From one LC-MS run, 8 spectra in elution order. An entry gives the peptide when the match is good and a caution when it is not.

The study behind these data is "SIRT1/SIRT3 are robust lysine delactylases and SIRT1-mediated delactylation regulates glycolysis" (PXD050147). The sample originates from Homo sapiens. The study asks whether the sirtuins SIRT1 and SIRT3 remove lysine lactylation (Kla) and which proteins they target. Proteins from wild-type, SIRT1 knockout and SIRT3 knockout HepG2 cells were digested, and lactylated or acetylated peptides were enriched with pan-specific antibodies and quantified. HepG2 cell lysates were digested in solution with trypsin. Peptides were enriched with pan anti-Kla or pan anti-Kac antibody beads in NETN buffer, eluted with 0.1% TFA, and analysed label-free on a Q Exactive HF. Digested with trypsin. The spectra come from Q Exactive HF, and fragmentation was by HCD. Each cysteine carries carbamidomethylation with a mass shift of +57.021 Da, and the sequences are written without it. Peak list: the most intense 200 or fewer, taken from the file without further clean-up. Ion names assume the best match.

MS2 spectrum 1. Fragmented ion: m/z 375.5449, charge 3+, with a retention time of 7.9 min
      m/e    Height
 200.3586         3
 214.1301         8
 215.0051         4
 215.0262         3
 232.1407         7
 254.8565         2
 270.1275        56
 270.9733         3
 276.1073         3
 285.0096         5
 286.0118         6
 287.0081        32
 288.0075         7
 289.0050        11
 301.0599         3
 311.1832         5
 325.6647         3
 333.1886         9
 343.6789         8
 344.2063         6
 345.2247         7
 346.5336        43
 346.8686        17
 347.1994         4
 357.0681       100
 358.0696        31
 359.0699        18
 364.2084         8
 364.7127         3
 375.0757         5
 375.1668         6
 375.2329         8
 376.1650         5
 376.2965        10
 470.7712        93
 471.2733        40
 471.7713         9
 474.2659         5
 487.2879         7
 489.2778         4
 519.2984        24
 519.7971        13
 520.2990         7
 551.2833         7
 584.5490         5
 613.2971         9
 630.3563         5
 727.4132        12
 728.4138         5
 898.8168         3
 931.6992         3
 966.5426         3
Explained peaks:
333.19 y(3)
630.36 y(5)
727.41 y(6)
364.21 y(6)++
470.77 y(8)++
519.30 y(9)++
346.53 y(9)+++
311.18 internal-PGR
346.87 y(9)+++ iso1
347.20 y(9)+++ iso2
364.71 y(6)++ iso1
471.27 y(8)++ iso1
471.77 y(8)++ iso2
519.80 y(9)++ iso1
520.30 y(9)++ iso2
728.41 y(6) iso1
Candidates, best first:
* SPGRPPK[Lactyl]SAR [0.85]
Chemical formula: C47H81N17O15
Explained intensity: 42%
Protein match: Delta(14)-sterol reductase LBR (LBR, Q14739)
Species: Homo sapiens
Neutral mass: 1123.613 Da

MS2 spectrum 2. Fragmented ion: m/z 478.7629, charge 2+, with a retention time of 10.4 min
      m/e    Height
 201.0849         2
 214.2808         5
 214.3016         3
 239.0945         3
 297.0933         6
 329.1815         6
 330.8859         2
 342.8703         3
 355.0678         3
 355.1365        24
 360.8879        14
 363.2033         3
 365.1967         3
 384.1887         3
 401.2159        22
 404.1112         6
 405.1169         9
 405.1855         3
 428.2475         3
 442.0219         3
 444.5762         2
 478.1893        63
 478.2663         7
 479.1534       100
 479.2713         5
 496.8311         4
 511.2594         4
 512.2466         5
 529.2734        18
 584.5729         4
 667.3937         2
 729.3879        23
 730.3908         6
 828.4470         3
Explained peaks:
401.22 y(3)
529.27 y(4)
729.39 y(5)
365.20 y(5)++
828.45 y(6)
428.25 b(4)
384.19 y(3)-NH3
511.26 y(4)-H2O
512.25 y(4)-NH3
329.18 internal-K[Lactyl]Q
730.39 y(5) iso1
Candidates, best first:
* AGVK[Lactyl]QPER [0.75]
Neutral mass: 955.511 Da

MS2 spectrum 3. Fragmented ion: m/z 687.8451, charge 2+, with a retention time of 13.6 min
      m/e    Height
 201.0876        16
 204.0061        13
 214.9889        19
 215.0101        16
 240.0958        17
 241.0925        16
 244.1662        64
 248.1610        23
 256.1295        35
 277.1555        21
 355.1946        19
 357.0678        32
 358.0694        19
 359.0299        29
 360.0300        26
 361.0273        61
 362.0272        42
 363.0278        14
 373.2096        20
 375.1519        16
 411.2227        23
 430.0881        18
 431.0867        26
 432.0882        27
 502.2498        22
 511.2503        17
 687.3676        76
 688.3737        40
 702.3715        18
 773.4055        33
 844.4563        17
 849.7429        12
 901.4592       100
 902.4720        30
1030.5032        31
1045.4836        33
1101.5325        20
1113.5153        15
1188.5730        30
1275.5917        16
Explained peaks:
244.17 y(2)
373.21 y(3)
502.25 y(4)
702.37 y(5)
773.41 y(6)
844.46 y(7)
901.46 y(8)
1030.50 y(9)
1101.53 y(10)
1188.57 y(11)
1275.59 y(12)
355.19 y(3)-H2O
256.13 b(3)-H2O
1113.52 b(11)-H2O
201.09 internal-AE
375.15 internal-SSAE
Candidates, best first:
* VSSAEGAAK[Lactyl]EEPK [0.90]
Chemical formula: C57H95N15O24
Explained intensity: 42%
Protein match: Non-histone chromosomal protein HMG-14 (HMGN1, P05114)
Species: Homo sapiens
Neutral mass: 1373.676 Da

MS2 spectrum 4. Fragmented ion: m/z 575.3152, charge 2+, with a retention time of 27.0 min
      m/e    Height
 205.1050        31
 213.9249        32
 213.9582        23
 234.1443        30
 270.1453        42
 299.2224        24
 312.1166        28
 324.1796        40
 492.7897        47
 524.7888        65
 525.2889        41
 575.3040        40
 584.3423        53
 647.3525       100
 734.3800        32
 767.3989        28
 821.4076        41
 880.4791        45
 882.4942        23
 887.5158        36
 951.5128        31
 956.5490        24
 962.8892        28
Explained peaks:
234.14 y(2)
767.40 y(6)
880.48 y(7)
951.51 y(8)
524.79 y(9)++
270.15 b(3)
887.52 y(8)-CH4SO
492.79 y(9)-CH4SO++
525.29 y(9)++ iso1
Candidates, best first:
* TPALK[Lactyl]M[Oxidation]SVSK [0.75]
* TPALKM[Oxidation]SVSK[Lactyl] [0.10]
Same sequence; the site is what is uncertain.
Neutral mass: 1148.616 Da

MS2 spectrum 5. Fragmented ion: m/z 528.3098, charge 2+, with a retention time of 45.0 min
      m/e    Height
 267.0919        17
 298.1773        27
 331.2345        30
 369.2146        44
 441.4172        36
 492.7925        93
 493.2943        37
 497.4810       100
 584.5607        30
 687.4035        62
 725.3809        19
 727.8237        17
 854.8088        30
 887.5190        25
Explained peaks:
331.23 y(3)
687.40 y(6)
887.52 y(7)
492.79 y(8)++
369.21 b(3)
725.38 b(6)
298.18 internal-PK[Lactyl]
493.29 y(8)++ iso1
Candidates, best first:
* APK[Lactyl]LQDLAK [0.90]
Chemical formula: C47H82N12O15
Explained intensity: 59%
Protein match: Sister chromatid cohesion protein PDS5 homolog A (PDS5A, Q29RF7)
Species: Homo sapiens
Neutral mass: 1054.605 Da

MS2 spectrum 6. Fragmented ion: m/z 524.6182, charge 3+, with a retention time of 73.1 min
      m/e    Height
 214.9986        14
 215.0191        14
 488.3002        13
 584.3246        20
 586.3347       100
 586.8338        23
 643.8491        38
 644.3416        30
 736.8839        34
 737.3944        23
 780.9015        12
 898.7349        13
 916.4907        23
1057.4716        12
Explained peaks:
916.49 y(7)
586.33 y(9)++
643.85 y(10)++
736.88 y(11)++
586.83 y(9)++ iso1
Candidates, best first:
* VWDVRPFAPK[Lactyl]ER [0.30]
Neutral mass: 1570.833 Da

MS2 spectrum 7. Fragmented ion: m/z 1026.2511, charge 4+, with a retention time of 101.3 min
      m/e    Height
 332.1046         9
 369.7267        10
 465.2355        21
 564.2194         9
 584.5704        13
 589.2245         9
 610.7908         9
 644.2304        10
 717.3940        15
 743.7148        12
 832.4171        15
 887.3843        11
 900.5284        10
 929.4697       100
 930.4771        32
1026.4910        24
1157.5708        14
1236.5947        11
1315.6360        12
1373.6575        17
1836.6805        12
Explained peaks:
717.39 y(6)
832.42 y(7)
929.47 y(8)
465.24 y(8)++
1157.57 y(10)
1373.66 y(12)
930.48 y(8) iso1
Candidates, best first:
* LKPPVHYNGPSK[Lactyl]AGYVDFENGQWATDDIPDDLNSIR picked at isotope +1 [0.15]
* LK[Lactyl]PPVHYNGPSKAGYVDFENGQWATDDIPDDLNSIR picked at isotope +1 [0.15]
Same sequence; the site is what is uncertain.
Neutral mass: 4100.975 Da (M+1 peak)

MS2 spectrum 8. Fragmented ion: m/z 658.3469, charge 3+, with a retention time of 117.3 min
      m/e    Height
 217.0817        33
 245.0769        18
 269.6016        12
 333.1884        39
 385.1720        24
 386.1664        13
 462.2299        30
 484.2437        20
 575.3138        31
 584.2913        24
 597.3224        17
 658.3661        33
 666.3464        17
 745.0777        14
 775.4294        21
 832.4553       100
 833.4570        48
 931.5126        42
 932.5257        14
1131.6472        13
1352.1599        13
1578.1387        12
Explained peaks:
333.19 y(3)
462.23 y(4)
575.31 y(5)
775.43 y(6)
832.46 y(7)
931.51 y(8)
245.08 b(2)
217.08 a(2)
385.17 internal-EPTG
484.24 internal-PTGEV
597.32 internal-PTGEVL
833.46 y(7) iso1
Candidates, best first:
* DEPTGEVLSLVGK[Lactyl]LEGTR picked at isotope +1 [0.40]
Neutral mass: 1972.019 Da (M+1 peak)